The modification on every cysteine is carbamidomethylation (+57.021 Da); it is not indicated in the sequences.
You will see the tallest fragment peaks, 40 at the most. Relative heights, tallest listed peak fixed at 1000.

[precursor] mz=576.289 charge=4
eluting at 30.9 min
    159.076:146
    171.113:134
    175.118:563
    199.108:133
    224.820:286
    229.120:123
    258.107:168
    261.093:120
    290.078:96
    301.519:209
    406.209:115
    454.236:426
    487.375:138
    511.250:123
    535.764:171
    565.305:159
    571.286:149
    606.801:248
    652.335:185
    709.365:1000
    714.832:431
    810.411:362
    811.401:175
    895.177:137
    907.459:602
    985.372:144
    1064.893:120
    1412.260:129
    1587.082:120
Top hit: TGCEVHLKVEGANPTGSFKDR - 0.90
Modifications: only the fixed ones
Elemental formula: C97H156N30O33S
Share of listed intensity explained: 61%
Bonds covered: 8 of 20
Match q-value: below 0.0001
Measured neutral mass: 2301.127 Da
Residues whose order the peaks leave open: T1-G2, C3-A12, F18-D20
Ions assigned: y6+ = 709.365, y8+ = 907.459, y1+ = 175.118, y8++ = 454.236, y7+ = 810.411, y5+ = 652.335, int EGA = 258.107, y4+ = 565.305, b2+ = 159.076, int PT-CO = 171.113, int PT = 199.108, y9++ = 511.250, int EV = 229.120, int CE = 290.078

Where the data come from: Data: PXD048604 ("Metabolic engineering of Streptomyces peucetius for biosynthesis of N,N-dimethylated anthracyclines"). Origin (species): Streptomyces peucetius subsp. caesius. The digest was prepared with trypsin. Spectra from Q Exactive HF, fragmentation method HCD.